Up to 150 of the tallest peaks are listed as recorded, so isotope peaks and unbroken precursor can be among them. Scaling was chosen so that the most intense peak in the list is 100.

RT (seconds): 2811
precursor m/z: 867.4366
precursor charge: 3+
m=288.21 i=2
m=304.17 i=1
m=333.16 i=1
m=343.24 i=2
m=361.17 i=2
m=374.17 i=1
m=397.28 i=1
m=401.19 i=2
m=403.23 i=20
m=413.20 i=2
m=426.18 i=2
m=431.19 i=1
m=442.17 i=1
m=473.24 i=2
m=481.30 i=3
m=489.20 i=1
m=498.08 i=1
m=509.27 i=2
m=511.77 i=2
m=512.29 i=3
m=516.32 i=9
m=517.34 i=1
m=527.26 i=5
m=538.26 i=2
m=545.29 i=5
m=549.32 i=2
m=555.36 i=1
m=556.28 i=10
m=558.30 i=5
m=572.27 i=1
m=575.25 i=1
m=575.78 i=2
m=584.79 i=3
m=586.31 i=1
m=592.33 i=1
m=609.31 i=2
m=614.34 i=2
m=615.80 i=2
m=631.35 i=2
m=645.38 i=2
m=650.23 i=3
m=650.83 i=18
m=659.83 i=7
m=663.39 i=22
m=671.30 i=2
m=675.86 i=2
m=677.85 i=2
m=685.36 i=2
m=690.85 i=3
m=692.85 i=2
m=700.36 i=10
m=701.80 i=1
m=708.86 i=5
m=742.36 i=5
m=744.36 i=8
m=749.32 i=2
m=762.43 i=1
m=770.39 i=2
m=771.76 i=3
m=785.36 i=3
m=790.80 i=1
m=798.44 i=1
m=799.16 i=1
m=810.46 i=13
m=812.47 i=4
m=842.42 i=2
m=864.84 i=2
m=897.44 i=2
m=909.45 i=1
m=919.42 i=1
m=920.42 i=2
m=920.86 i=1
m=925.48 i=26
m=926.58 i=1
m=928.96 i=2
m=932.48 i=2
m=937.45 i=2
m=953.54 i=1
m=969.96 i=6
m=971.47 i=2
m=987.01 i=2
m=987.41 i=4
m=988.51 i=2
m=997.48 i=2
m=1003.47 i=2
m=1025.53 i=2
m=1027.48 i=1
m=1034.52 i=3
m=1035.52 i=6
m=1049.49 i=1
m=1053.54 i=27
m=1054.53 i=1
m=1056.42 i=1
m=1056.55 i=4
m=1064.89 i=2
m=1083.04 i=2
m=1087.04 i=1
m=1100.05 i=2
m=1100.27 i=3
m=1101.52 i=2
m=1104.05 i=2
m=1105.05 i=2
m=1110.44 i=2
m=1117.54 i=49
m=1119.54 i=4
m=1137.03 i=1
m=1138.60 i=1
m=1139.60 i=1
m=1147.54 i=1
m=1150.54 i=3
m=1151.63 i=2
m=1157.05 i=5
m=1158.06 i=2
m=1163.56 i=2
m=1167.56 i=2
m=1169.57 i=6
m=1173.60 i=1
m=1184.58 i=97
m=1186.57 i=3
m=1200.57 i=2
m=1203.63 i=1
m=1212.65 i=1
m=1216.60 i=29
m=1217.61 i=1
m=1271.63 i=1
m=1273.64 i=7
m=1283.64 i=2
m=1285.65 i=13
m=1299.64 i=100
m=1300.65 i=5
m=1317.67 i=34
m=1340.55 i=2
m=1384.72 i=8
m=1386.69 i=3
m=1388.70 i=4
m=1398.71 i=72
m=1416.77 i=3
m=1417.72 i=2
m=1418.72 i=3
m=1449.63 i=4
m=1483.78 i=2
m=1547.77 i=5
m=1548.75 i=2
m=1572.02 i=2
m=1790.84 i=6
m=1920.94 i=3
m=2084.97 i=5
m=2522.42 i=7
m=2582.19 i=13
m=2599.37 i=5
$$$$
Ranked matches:
1) KGIC(+57.02)VADPFEVTVMQDFFIDLR (0.99)
Mods: carbamidomethylation on C4 | Molecular formula: C118H182N28O34S2 | Monoisotopic mass: 2599.2815 Da | Precursor mass error: +2.5 ppm | Cleavages seen: 14 of 21 | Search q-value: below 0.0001 | Observed mass: 2599.288 Da
Matched peaks: 288.21 is y2 | 374.17 is int. PFE | 403.23 is y3 | 431.19 is int. ADPF | 473.24 is int. PFEV | 516.32 is y4 | 527.26 is y8++ | 558.30 is b5 | 645.38 is y5-H2O | 650.83 is b12-NH3++ | 663.39 is y5 | 692.85 is y11++ | 700.36 is b13-NH3++ | 708.86 is b13++ | 744.36 is b7 | 810.46 is y6 | 925.48 is y7 | 928.96 is y15++ | 971.47 is b9-NH3 | 988.51 is b9 | 1035.52 is y8-H2O | 1053.54 is y8 | 1117.54 is b10 | 1157.05 is b20++ | 1167.56 is y9-NH3 | 1184.58 is y9 | 1216.60 is b11 | 1217.61 is b11 iso1 | 1283.64 is y10 | 1299.64 is b12-H2O | 1300.65 is precursor++ | 1317.67 is b12 | 1384.72 is y11 | 1398.71 is b13-H2O | 1483.78 is y12 | 1547.77 is b14 | 1790.84 is b16 | 2084.97 is b18

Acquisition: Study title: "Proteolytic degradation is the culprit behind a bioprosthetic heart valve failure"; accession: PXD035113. Source species: Homo sapiens. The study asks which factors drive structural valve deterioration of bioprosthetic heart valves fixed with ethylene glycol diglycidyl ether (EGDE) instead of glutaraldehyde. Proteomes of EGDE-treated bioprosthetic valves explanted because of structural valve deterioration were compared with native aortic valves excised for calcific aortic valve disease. Leaflet tissue homogenised in T-PER with protease inhibitors, acetone precipitation, urea, DTT/iodoacetamide, trypsin digestion, C18 ZipTip desalting; nanoUHPLC C18 (Bruker Fifteen column), timsTOF Pro DDA-PASEF, positive mode. Proteins were proteolysed with trypsin.